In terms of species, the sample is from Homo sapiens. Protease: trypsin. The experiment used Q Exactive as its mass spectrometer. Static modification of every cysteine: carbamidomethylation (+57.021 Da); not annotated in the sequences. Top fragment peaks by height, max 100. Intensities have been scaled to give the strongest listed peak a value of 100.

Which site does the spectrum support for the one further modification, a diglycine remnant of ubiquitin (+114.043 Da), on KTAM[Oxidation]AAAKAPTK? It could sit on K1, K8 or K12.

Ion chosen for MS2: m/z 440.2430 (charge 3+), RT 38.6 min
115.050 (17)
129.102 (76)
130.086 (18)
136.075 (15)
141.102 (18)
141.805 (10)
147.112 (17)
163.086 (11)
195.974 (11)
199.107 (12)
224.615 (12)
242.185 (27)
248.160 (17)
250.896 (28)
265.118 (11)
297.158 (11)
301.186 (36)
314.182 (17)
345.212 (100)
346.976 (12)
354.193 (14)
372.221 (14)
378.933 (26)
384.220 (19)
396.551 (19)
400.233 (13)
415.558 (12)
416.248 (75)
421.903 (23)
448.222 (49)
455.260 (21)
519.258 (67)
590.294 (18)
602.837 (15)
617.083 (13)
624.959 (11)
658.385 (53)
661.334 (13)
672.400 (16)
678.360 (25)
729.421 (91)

So it is K8: KTAM[Oxidation]AAAK[GG]APTK. ion(s): y2 at 248.160, y3 at 345.212 and y4 at 416.248 | fits: K8 | does not fit: K12. With the modification on K8 there is a fit to b5 at 519.258, y5 at 658.385 and y6 at 729.421; with it on K1 there is not.

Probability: 99%
Ion assignments:
ion	m/z
y3	345.21
y6	729.42
y1-18	129.10
y4	416.25
b5	519.26
y5	658.39
b4	448.22
b3	301.19
b5-64	455.26
b4-64	384.22
y1-17	130.09
b6	590.29
internal AK[GG]	314.18
y2	248.16
y1	147.11
b7	661.33
b4(2+)	224.62
internal PT	199.11